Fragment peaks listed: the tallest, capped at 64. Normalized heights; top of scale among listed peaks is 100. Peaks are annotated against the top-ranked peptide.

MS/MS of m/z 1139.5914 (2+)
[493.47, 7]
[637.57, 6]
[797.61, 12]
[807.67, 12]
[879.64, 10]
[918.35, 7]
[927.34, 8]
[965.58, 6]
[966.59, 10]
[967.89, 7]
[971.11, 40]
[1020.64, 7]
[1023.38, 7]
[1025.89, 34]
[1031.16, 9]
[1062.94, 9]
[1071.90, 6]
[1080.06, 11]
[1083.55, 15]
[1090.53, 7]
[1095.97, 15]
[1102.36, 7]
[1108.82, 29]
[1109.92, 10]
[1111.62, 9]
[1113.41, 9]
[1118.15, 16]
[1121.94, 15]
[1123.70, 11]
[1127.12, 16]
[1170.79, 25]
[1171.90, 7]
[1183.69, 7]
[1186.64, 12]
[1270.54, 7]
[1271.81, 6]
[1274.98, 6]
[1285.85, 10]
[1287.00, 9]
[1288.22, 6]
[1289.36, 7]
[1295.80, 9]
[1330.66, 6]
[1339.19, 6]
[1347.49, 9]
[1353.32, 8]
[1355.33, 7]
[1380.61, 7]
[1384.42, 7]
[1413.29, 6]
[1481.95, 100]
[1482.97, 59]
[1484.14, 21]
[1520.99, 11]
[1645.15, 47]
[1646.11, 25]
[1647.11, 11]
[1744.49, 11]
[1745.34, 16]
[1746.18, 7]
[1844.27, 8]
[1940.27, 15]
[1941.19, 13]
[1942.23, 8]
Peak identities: y5 at 637.57, y10 at 1170.79, y11 at 1285.85, y13 at 1481.95, y14 at 1645.15, y17 at 1940.27, b7 at 797.61, b10 at 1108.82, y18-H2O(2+) at 1025.89, b10 isotope at 1109.92, y10 isotope at 1171.90, y11 isotope at 1287.00, y13 isotope at 1482.97, y14 isotope at 1646.11, y17 isotope at 1941.19
Best candidate: IPQPVVYPVDEYGALIYEGR
Reliability: high
Mods: none
Calculated mass: 2277.1681 Da
Cleavages seen: 6 of 19
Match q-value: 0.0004
Taxon: Selaginella moellendorffii
Precursor neutral mass: 2277.168 Da

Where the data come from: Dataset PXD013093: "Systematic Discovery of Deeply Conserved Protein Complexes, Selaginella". Sampled organism(s): Selaginella moellendorffii. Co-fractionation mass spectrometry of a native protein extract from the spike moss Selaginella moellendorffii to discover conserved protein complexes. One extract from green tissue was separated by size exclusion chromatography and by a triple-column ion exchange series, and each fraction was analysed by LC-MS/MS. Recorded for this sample: run type: fraction series; material: green tissue; extract: native protein extract, size exclusion chromatography; fraction: SEC fraction 03. Enzyme used for proteolysis: trypsin. Instrument for these spectra: Orbitrap Fusion Lumos. Fragments were measured at unit resolution, so match them within 0.5 m/z.